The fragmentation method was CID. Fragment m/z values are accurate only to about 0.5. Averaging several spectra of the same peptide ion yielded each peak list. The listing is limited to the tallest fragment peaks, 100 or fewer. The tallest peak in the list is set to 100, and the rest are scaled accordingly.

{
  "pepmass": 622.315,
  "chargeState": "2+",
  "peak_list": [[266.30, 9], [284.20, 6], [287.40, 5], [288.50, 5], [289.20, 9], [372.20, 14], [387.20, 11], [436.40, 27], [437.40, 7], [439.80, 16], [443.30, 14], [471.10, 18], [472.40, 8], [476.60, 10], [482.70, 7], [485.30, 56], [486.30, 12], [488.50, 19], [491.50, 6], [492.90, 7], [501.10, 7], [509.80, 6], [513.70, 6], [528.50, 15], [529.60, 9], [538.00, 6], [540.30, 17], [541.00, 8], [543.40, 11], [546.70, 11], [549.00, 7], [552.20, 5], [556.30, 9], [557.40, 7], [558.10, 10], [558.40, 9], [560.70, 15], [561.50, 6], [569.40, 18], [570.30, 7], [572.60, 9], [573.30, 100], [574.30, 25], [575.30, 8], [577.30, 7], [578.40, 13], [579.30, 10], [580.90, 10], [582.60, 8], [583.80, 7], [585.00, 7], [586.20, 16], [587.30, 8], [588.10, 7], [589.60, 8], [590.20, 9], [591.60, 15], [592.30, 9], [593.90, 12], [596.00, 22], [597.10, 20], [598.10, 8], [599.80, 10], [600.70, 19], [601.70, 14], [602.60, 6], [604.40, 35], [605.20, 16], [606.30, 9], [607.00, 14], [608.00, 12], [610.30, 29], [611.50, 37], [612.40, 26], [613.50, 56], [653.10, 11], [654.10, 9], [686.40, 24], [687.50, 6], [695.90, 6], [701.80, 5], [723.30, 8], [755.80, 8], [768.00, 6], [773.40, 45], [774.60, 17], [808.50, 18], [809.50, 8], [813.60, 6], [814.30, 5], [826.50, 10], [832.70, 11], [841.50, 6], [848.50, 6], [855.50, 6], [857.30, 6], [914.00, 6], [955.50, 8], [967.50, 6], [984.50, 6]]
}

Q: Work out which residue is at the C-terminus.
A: R, arginine.

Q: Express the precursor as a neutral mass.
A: The neutral mass is 1242.615 Da, from (m/z − 1.00728) × 2.

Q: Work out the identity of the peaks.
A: {"289.20": "y2", "372.20": "b3", "436.40": "y3", "437.40": "y3 13C", "443.30": "a4", "471.10": "b4", "485.30": "y8 2+", "540.30": "b5-H2O", "556.30": "y4-NH3", "558.40": "b5", "573.30": "y4", "574.30": "y4 13C", "613.50": "prec-H2O 2+", "686.40": "y5", "687.50": "y5 13C", "773.40": "y6", "774.60": "y6 13C", "808.50": "b7", "809.50": "b7 13C", "855.50": "y7-NH3", "955.50": "b8"}

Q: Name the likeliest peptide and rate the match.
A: Q(pyro)YPVSIHFNR
Posterior probability: 99%